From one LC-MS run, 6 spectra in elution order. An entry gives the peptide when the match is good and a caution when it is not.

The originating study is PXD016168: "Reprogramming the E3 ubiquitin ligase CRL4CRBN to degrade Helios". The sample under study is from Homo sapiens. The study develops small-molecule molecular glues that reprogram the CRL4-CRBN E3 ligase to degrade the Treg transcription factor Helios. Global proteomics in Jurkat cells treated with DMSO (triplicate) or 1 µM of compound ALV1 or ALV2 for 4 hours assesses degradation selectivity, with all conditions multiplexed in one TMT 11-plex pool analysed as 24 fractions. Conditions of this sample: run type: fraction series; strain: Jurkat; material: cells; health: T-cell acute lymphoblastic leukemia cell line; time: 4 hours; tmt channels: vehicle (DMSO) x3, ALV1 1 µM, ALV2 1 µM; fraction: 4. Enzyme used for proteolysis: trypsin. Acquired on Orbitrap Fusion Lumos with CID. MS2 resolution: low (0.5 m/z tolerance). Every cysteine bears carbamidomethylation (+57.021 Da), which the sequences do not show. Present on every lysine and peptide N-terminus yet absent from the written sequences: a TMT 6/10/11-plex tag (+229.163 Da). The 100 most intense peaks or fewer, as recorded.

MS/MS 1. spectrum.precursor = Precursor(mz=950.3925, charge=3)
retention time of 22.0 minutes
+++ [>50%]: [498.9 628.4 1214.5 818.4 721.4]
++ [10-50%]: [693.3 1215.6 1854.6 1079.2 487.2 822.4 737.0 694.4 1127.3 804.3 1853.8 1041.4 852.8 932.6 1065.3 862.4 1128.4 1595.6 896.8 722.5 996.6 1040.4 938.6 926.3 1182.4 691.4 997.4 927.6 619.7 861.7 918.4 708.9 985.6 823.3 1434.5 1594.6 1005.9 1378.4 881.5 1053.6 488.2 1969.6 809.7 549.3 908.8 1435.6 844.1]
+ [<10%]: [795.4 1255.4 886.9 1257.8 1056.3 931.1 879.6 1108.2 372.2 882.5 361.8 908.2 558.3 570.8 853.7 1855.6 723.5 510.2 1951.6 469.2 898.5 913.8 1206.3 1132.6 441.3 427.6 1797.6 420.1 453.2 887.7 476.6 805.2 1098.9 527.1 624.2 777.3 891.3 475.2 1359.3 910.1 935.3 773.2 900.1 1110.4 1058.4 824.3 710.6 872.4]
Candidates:
1. GLSPHCN(+0.98)GSDCGYSSSMEGSETGSR [95%]
Share of listed intensity explained: 56% | Precursor neutral mass: 2848.156 Da
Explained peaks: 372.2 -> a2; 420.1 -> y4; 441.3 -> b6++; 487.2 -> b3; 488.2 -> b3 M+1; 498.9 -> b7++; 549.3 -> y5; 570.8 -> b9++; 628.4 -> b10++; 693.3 -> y7; 721.4 -> b5; 722.5 -> b5 M+1; 737.0 -> b12++; 804.3 -> y8-H2O; 805.2 -> y8-H2O M+1; 818.4 -> b13++; 822.4 -> y8; 823.3 -> y8 M+1; 852.8 -> b14-H2O++; 861.7 -> b14++; 881.5 -> b6; 918.4 -> y18-H2O++; 935.3 -> y9-H2O; 996.6 -> b7; 1005.9 -> b17-NH3++ or b17-H2O++; 1040.4 -> y10; 1053.6 -> b8; 1065.3 -> y20++; 1079.2 -> b18++; 1110.4 -> y11-NH3; 1127.3 -> y11; 1128.4 -> y11 M+1; 1182.4 -> y22++; 1214.5 -> y12; 1434.5 -> y14; 1435.6 -> y14 M+1; 1594.6 -> y15; 1853.8 -> y18

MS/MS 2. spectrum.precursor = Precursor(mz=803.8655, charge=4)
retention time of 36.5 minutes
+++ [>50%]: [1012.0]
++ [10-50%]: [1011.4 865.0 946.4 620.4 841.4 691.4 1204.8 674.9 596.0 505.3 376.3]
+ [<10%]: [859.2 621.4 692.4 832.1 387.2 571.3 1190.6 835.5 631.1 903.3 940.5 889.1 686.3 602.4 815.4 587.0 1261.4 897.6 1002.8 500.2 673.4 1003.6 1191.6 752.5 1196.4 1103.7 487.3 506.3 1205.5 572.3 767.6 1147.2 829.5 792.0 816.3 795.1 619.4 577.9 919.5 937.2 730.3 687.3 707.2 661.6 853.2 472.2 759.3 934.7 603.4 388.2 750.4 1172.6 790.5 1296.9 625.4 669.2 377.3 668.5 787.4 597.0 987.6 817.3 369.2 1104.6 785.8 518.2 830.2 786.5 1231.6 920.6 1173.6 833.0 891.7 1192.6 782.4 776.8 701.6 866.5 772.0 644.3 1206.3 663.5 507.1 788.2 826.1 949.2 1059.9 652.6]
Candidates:
1. QM(+15.99)NENSVTHCSENNMPSSDLADEK picked at isotope +1 [80%]
2. QMNENSVTHCSENNM(+15.99)PSSDLADEK picked at isotope +1 [10%]
Precursor neutral mass: 3211.433 Da (M+1 peak)
Explained peaks for the first candidate: 376.3 -> y1; 377.3 -> y1 M+1; 505.3 -> y2 or b2; 596.0 -> y9++; 620.4 -> y3; 621.4 -> y3 M+1; 673.4 -> y4-H2O; 691.4 -> y4; 692.4 -> y4 M+1; 859.2 -> y21-H2O+++; 865.0 -> y21+++; 889.1 -> b13++; 946.4 -> b14++; 1011.4 -> b15++; 1190.6 -> y9; 1191.6 -> y9 M+1; 1204.8 -> b19++

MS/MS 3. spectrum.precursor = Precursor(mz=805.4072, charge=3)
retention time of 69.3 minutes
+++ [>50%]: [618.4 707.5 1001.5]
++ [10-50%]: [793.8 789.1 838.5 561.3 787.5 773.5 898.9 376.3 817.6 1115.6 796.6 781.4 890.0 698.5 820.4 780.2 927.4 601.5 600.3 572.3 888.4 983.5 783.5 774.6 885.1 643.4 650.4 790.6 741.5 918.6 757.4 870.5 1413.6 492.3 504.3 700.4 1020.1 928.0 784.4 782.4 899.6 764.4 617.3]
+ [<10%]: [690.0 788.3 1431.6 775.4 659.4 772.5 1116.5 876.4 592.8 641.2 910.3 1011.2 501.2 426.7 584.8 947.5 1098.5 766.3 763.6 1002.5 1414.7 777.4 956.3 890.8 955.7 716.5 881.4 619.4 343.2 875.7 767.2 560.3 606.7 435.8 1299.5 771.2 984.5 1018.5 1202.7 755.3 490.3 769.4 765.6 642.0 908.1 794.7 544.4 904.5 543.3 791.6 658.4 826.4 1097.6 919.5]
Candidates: unassigned
Precursor neutral mass: 2413.200 Da

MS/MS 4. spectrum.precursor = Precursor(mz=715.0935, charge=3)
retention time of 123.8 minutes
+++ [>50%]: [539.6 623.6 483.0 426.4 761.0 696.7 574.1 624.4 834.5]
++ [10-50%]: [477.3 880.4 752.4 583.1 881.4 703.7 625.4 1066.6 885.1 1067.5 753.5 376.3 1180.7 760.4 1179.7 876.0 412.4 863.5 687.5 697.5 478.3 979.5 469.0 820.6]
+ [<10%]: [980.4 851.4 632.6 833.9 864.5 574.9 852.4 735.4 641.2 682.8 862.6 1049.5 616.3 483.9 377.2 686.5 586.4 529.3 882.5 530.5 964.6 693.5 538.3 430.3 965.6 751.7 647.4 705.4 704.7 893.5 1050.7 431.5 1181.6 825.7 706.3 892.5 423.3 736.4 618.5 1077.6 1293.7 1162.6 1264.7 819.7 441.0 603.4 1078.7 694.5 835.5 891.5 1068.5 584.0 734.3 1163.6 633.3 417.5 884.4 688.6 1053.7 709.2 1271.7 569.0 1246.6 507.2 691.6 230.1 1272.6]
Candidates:
1. SLVGQHILSVQQFTK [99%]
Share of listed intensity explained: 51% | Precursor neutral mass: 2142.259 Da
Explained peaks: 376.3 -> y1; 377.2 -> y1 M+1; 426.4 -> b6++; 430.3 -> b2; 477.3 -> y2; 478.3 -> y2 M+1; 483.0 -> b7++; 529.3 -> b3; 583.1 -> b9++; 586.4 -> b4; 624.4 -> y3; 625.4 -> y3 M+1; 632.6 -> b10++; 687.5 -> b11-H2O++; 696.7 -> b11++; 735.4 -> y4-NH3; 736.4 -> y4-NH3 M+1; 752.4 -> y4; 753.5 -> y4 M+1; 760.4 -> b12++; 833.9 -> b13++; 851.4 -> b6; 863.5 -> y5-NH3; 864.5 -> y5-NH3 M+1; 876.0 -> b14-NH3++ or b14-H2O++; 880.4 -> y5; 881.4 -> y5 M+1; 964.6 -> b7; 979.5 -> y6; 980.4 -> y6 M+1; 1066.6 -> y7; 1077.6 -> b8; 1179.7 -> y8

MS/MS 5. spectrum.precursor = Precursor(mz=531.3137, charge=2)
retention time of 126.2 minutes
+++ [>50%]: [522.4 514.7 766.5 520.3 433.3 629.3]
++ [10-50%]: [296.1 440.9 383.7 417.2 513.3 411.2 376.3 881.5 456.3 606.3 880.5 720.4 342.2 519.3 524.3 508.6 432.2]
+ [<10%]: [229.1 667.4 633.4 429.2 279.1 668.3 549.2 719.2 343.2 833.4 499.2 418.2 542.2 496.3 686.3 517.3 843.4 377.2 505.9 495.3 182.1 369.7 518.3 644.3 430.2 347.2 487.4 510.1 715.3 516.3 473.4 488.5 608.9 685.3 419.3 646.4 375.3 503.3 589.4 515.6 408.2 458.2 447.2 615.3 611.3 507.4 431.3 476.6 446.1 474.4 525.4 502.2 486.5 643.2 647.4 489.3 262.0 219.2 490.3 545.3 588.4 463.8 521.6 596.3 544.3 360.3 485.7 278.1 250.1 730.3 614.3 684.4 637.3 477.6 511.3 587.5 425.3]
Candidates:
1. LLGPGVNY [99%]
Share of listed intensity explained: 31% | Precursor neutral mass: 1060.613 Da
Explained peaks: 182.1 -> y1; 278.1 -> y2-H2O; 279.1 -> y2-NH3; 296.1 -> y2; 343.2 -> b1; 456.3 -> b2; 495.3 -> b3-H2O; 513.3 -> b3; 522.4 -> parent-H2O++; 549.2 -> y5; 606.3 -> y6; 667.4 -> b5; 719.2 -> y7; 766.5 -> b6; 880.5 -> b7

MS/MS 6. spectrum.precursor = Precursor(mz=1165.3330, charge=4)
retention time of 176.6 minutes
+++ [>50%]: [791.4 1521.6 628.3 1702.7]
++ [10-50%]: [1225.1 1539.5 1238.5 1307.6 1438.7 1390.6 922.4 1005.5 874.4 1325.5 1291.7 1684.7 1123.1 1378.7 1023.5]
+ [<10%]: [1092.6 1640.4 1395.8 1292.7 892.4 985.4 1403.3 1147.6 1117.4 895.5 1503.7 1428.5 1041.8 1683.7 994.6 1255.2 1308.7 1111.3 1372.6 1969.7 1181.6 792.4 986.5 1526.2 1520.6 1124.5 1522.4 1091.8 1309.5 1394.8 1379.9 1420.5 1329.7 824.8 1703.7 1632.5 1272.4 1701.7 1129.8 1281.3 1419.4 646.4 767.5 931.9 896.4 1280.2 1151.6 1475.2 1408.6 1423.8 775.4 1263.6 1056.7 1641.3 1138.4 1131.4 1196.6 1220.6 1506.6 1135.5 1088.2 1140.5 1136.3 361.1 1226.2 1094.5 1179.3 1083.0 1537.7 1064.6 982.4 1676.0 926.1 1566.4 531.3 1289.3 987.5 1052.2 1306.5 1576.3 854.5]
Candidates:
1. TAQALAQLAAQHSQSGSTTTSSWDM(+15.99)GSTTQSPSLVQYDLK picked at isotope +1 [85%]
Share of listed intensity explained: 12% | Precursor neutral mass: 4657.303 Da (M+1 peak)
Explained peaks: 994.6 -> y6; 1092.6 -> b20++; 1135.5 -> b21++; 1179.3 -> b22++; 1238.5 -> y20++; 1272.4 -> b23++; 1291.7 -> y9; 1292.7 -> y9 M+1; 1329.7 -> b24++; 1378.7 -> y10; 1379.9 -> y10 M+1; 1403.3 -> b25++; 1475.2 -> b27++; 1576.3 -> b29++; 1640.4 -> b30++